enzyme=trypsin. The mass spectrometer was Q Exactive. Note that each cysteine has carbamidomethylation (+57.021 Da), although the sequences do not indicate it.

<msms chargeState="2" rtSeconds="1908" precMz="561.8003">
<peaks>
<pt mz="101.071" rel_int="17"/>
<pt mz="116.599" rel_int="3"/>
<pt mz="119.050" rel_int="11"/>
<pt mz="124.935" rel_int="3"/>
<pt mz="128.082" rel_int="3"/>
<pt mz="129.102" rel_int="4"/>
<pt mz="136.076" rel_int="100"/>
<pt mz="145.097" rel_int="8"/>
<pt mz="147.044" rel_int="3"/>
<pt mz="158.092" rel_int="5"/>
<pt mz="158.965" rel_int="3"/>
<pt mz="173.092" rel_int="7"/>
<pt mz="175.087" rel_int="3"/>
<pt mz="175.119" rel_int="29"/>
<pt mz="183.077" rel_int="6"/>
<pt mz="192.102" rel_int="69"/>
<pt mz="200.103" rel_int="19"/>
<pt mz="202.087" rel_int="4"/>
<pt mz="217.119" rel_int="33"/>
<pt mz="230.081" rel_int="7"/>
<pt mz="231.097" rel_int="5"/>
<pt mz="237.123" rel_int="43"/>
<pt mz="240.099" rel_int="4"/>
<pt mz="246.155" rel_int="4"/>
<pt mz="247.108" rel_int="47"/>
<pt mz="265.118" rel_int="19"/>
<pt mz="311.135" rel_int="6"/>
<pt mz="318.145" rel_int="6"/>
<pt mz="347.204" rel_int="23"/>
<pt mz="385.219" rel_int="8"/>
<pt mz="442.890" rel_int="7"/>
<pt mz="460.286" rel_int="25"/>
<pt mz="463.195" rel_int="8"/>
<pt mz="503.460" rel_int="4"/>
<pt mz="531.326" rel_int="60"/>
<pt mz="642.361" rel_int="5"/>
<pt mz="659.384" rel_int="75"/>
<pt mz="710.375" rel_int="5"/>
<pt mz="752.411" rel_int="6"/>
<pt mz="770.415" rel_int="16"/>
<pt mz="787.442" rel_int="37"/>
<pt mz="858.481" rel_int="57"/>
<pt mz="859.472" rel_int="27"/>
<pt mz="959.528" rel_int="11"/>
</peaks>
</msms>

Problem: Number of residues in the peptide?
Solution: It contains 10 residues.

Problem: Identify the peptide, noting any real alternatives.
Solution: YTAQQALTAR (confidence 99%)

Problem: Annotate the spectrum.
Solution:
101.071 → immonium Q
136.076 → immonium Y
145.097 → int(TA-CO)
158.092 → y(1)-NH3
173.092 → int(TA)
175.119 → y(1)
200.103 → int(AQ)
237.123 → a(2)
246.155 → y(2)
247.108 → b(2)-H2O
265.118 → b(2)
318.145 → b(3)-H2O
347.204 → y(3)
385.219 → y(7)-H2O^2
460.286 → y(4)
531.326 → y(5)
642.361 → y(6)-NH3
659.384 → y(6)
770.415 → y(7)-NH3
787.442 → y(7)
858.481 → y(8)
959.528 → y(9)

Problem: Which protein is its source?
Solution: Methyl-accepting chemotaxis protein (HMPREF9195_00082, A0AA87NUZ2, Treponema medium), residues 34 to 43.

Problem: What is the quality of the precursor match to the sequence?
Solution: The error is +2.8 ppm, given a calculated m/z of 561.7987.

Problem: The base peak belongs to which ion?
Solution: Peak m/z 136.076 -> immonium Y: the immonium ion of tyrosine.